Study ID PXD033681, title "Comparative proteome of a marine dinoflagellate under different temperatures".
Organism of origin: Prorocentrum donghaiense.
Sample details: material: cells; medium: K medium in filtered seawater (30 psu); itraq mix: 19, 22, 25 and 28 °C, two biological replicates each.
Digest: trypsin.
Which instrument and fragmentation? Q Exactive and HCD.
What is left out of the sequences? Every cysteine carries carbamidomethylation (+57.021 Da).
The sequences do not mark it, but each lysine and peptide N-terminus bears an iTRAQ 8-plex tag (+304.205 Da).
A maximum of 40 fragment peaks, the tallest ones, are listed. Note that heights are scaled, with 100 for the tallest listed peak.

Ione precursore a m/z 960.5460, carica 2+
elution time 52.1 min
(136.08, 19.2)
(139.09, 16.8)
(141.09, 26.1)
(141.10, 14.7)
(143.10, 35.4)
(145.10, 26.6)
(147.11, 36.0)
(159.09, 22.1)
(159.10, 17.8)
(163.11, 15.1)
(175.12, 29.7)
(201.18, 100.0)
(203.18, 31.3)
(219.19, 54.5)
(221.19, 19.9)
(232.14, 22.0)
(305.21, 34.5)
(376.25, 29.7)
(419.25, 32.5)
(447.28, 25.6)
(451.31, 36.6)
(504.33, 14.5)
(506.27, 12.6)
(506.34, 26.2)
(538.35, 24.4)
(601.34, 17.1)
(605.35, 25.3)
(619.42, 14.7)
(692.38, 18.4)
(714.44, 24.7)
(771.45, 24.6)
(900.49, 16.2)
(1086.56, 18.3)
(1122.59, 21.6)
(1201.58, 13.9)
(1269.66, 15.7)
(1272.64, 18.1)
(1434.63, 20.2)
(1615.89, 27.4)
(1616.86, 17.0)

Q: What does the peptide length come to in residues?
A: It contains 12 residues.

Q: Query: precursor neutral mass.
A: In daltons, 1919.077, from (m/z − 1.00728) × 2.

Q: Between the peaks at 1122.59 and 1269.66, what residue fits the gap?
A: Between the peaks lies a gap of 147.07, matching phenylalanine (F), for which the residue mass is 147.07.

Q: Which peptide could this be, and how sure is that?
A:
1) NSVSTLTDFISK, 99%

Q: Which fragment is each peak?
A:
m/z 451.31: y1+
m/z 538.35: y2+
m/z 419.25: b1+
m/z 506.27: b2+
m/z 605.35: b3+
m/z 692.38: b4+
m/z 1122.59: b8+
m/z 1269.66: b9+
m/z 305.21: whole tag

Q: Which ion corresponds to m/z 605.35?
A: At m/z 605.35: b3+, corresponding to the first 3 residues (NSV), charge 1+.